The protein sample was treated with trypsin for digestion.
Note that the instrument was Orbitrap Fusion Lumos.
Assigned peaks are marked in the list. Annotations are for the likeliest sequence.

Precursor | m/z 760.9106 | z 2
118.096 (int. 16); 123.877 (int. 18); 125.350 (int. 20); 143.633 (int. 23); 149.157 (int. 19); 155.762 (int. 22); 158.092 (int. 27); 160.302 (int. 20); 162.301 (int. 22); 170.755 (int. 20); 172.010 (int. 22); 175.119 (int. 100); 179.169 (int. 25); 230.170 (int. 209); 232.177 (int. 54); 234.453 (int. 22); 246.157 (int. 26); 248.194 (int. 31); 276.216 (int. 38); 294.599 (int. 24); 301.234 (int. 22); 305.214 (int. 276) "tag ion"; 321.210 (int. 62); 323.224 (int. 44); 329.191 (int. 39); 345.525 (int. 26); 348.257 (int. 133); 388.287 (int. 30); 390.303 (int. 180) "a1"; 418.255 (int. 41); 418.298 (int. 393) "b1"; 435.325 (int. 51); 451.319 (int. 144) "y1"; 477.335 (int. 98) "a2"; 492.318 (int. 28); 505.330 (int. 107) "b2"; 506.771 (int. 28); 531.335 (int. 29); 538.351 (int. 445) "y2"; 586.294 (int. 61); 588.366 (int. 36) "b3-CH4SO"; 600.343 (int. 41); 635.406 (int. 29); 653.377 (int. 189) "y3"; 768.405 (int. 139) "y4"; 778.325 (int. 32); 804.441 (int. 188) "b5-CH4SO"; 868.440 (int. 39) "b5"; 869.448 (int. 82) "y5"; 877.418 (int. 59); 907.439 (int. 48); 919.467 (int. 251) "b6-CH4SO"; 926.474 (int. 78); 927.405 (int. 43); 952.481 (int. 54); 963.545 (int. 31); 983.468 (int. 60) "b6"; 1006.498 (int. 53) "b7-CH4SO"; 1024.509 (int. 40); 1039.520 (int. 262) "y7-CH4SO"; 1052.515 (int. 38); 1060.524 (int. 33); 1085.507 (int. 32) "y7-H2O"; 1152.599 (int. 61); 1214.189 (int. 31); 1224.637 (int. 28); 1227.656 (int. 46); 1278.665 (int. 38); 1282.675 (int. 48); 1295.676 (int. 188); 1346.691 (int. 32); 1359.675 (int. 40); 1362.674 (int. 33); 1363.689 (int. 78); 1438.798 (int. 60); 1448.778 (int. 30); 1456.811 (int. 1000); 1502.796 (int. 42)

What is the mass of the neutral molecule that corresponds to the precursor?
Result 1519.807 Da; calc: (m/z − 1.00728) × 2.

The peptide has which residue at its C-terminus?
Lysine (K).

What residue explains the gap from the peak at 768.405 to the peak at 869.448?
The distance between the peaks is 101.043, which fits the residue mass of threonine (T), 101.048.

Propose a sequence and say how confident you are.
(+304.21)-LSM(+15.99)TDDSK(+304.21)
Confidence: 99%

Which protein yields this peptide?
Dual E2 ubiquitin-conjugating enzyme/E3 ubiquitin-protein ligase BIRC6 (Birc6, O88738), residues 3600 to 3607.

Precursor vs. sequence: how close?
The theoretical value, m/z 760.9097, yields a relative error of +1.1 ppm.

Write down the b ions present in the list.
b1, b2, b5 and b6.

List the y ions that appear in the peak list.
y1, y2, y3, y4 and y5.